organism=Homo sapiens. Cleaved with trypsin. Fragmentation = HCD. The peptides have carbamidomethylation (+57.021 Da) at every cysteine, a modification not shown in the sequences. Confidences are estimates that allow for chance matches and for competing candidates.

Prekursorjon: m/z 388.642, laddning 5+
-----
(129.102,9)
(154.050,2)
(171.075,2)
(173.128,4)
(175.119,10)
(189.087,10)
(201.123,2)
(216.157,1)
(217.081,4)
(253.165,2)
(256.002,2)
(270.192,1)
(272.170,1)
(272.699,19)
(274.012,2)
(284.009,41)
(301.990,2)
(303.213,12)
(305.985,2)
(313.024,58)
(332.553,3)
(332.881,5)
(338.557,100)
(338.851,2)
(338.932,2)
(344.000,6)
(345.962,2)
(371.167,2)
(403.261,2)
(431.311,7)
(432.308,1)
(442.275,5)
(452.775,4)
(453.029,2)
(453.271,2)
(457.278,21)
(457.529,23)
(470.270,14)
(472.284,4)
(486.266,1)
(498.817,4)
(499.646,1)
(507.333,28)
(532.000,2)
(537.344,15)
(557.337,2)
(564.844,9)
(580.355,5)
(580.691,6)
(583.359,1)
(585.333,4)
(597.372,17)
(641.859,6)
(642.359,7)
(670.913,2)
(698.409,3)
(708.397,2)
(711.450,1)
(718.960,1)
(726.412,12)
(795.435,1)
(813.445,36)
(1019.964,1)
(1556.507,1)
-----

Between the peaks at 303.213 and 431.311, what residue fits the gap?
The two peaks differ by 128.098; this matches lysine (K), residue mass 128.095.

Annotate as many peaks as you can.
175.12 -> y_1 +R | 303.21 -> y_2 +K | 431.31 -> y_3 +K | 216.16 -> y_3++ | 272.70 -> y_4++ +L | 507.33 -> y_8++ | 338.56 -> y_8+++ | 564.84 -> y_9++ +D | 670.91 -> y_11++ +VI | 499.65 -> y_12+++ +R | 537.34 -> y_13+++ +L | 580.36 -> y_14+++ +E | 201.12 -> b_2 +LS | 698.41 -> b_6 | 442.28 -> y_7-NH3++ | 498.82 -> y_8-NH3++ | 173.13 -> a_2 | 189.09 -> SE-CO internal | 217.08 -> SE internal | 270.19 -> LR internal | 470.27 -> LRAE internal | 486.27 -> SELR internal | 580.69 -> y_14+++ isotope

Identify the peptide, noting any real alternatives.
1) LSELRVIDLRAELKKR | near certain

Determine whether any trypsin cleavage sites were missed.
Yes, 4: after R5, R10, K14 and K15.

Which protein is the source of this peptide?
Scaffold attachment factor B2 (SAFB2, Q14151), residues 30 to 45.

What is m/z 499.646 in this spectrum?
The identity of the m/z 499.646 peak is y_12+++: the last 12 residues (RVIDLRAELKKR), charge 3+.

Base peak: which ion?
The m/z 338.557 peak is y_8+++, meaning the last 8 residues (LRAELKKR), charge 3+.